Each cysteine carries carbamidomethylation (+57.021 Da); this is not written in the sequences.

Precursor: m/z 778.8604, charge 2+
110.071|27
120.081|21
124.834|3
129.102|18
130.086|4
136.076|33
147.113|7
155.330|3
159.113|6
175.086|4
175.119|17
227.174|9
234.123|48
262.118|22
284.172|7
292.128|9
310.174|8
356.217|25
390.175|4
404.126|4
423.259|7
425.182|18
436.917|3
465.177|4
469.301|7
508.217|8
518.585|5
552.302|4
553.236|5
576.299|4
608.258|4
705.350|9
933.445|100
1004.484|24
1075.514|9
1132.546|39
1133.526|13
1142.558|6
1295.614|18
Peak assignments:
m/z 175.12: y1 +R
m/z 705.35: y6
m/z 933.45: y8 +PM
m/z 1004.48: y9 +A
m/z 1075.51: y10 +A
m/z 1132.55: y11 +G
m/z 1295.61: y12 +Y
m/z 262.12: b2 +NF
m/z 425.18: b3 +Y
m/z 553.24: b5 +GA
m/z 465.18: b4-NH3
m/z 234.12: a2
m/z 292.13: YGA internal
m/z 120.08: F immonium
m/z 136.08: Y immonium
First choice: NFYGAAPMTAETQR
How sure: firm
Mods: none; Formula: C67H101N19O22S; Calculated mass: 1555.7089 Da; Matched intensity: 66%; Bonds covered: 7 of 13; From protein: Long-chain-fatty-acid--CoA ligase ACSBG1 (Acsbg1, Q99PU5); Protein positions: 445-458; Residues the ladder does not order: N1-F2, P7-M8, T9-Q13

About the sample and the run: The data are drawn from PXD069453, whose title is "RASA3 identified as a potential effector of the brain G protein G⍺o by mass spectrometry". Taxon: Mus musculus. Experimental condition: material: whole brain lysate immunoprecipitate; treatment: control IgG IP; extract: gel plug in-gel tryptic digest. Proteins were digested with trypsin. For these measurements the instrument was Q Exactive Plus and fragmentation was done by HCD.